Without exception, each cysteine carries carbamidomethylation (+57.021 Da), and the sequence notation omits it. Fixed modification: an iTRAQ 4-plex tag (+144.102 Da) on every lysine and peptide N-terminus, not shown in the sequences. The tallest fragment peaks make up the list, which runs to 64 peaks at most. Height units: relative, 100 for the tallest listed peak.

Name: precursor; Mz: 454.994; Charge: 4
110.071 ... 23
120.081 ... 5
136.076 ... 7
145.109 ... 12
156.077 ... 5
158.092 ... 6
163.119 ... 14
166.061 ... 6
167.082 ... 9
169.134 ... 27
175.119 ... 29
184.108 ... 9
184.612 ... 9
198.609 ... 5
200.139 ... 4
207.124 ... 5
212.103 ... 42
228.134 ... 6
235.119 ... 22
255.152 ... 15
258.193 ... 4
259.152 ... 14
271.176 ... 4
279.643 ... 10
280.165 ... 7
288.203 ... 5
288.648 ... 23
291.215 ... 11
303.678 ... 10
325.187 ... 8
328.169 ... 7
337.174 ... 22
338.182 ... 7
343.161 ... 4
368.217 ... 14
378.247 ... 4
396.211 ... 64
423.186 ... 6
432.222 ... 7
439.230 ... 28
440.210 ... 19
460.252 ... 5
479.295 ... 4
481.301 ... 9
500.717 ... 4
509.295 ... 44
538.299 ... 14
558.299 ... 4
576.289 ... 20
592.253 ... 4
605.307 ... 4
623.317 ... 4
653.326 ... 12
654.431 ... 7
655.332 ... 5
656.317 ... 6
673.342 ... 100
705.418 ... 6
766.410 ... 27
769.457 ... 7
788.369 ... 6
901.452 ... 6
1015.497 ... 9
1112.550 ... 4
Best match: NHLPVPNLDPHTYR
How sure: firm
Modified residues: only the fixed ones
Formula: C79[13C]3H125N24[15N]O22
Residues whose order the peaks leave open: none
Peak identities:
110.071 ... 23 Imm-H
120.081 ... 5 ?
136.076 ... 7 Imm-Y
145.109 ... 12 whole tag
156.077 ... 5 ?
158.092 ... 6 y(1)-NH3
163.119 ... 14 ?
166.061 ... 6 ?
167.082 ... 9 ?
169.134 ... 27 ?
175.119 ... 29 y(1)
184.108 ... 9 int PN-CO
184.612 ... 9 ?
198.609 ... 5 b(2)^2
200.139 ... 4 int NL-CO
207.124 ... 5 int PH-CO
212.103 ... 42 int PN
228.134 ... 6 int NL
235.119 ... 22 int PH
255.152 ... 15 b(3)^2
258.193 ... 4 ?
259.152 ... 14 b(1)
271.176 ... 4 ?
279.643 ... 10 y(4)-H2O^2
280.165 ... 7 ?
288.203 ... 5 ?
288.648 ... 23 y(4)^2
291.215 ... 11 ?
303.678 ... 10 b(4)^2
325.187 ... 8 int PNL
328.169 ... 7 y(5)-H2O^2
337.174 ... 22 y(5)^2
338.182 ... 7 y(2)
343.161 ... 4 int NLD
368.217 ... 14 a(2)
378.247 ... 4 ?
396.211 ... 64 b(2)
423.186 ... 6 ?
432.222 ... 7 ?
439.230 ... 28 y(3)
440.210 ... 19 ?
460.252 ... 5 b(11)^3
479.295 ... 4 ?
481.301 ... 9 a(3)
500.717 ... 4 ?
509.295 ... 44 b(3)
538.299 ... 14 ?
558.299 ... 4 ?
576.289 ... 20 y(4)
592.253 ... 4 ?
605.307 ... 4 ?
623.317 ... 4 ?
653.326 ... 12 ?
654.431 ... 7 ?
655.332 ... 5 y(5)-H2O
656.317 ... 6 y(5)-NH3
673.342 ... 100 y(5)
705.418 ... 6 b(5)
766.410 ... 27 ?
769.457 ... 7 ?
788.369 ... 6 y(6)
901.452 ... 6 y(7)
1015.497 ... 9 y(8)
1112.550 ... 4 y(9)

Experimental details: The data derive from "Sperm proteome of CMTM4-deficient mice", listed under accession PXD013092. Sample origin: Mus musculus. The sample: material: sperm; itraq mix: Cmtm4 knockout and wild type. Cleaved with trypsin. Instrument: Q Exactive.